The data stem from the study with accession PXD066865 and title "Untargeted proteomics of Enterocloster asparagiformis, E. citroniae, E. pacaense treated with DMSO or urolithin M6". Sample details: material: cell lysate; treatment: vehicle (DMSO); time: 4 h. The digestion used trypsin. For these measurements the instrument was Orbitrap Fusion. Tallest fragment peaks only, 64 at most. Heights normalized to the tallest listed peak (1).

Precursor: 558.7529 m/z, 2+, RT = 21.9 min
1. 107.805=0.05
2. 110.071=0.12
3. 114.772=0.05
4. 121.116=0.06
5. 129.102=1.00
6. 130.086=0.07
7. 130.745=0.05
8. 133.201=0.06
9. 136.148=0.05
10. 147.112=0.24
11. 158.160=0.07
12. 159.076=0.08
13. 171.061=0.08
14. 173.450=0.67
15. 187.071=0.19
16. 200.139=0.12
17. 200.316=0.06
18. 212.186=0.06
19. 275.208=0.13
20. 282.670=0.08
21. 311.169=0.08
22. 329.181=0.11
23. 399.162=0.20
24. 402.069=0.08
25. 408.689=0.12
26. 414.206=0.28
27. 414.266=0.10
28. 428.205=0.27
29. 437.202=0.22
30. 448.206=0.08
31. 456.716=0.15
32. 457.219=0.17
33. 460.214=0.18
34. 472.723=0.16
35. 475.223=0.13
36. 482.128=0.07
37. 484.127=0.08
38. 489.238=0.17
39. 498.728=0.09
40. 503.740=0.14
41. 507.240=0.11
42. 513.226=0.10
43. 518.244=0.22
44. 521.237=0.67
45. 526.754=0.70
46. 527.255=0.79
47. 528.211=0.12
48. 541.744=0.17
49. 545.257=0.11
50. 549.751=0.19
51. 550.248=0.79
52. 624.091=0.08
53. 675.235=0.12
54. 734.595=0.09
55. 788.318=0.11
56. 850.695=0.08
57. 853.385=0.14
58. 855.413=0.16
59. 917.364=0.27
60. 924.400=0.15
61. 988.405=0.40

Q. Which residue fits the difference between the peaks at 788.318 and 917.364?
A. They sit 129.046 apart, and that matches glutamate (E) (residue mass 129.043).

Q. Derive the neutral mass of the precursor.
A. The expression (m/z − 1.00728) × 2 evaluates to 1115.491 Da.

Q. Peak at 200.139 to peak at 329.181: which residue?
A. A gap of 129.042 fits glutamate (E), residue mass 129.043.

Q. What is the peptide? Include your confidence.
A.
1) KAEIM[Oxidation]EHGEG (0.99)

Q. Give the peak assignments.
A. {"527.255": "parent-CH4SO++ 13C", "526.754": "parent-CH4SO++", "521.237": "b9++", "988.405": "y9", "428.205": "b7++", "917.364": "y8", "399.162": "y4", "549.751": "parent-H2O++", "187.071": "y2-H2O", "457.219": "b8++ 13C", "924.400": "y9-CH4SO", "456.716": "b8++", "675.235": "y6", "110.071": "imm H", "200.139": "b2", "329.181": "b3", "788.318": "y7", "311.169": "b3-H2O", "448.206": "b8-NH3++"}

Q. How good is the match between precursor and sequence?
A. Against the calculated m/z of 558.7531, the error is -0.4 ppm.

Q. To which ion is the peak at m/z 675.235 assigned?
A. Identity of m/z 675.235: y6 - the last 6 residues (MEHGEG), charge 1+.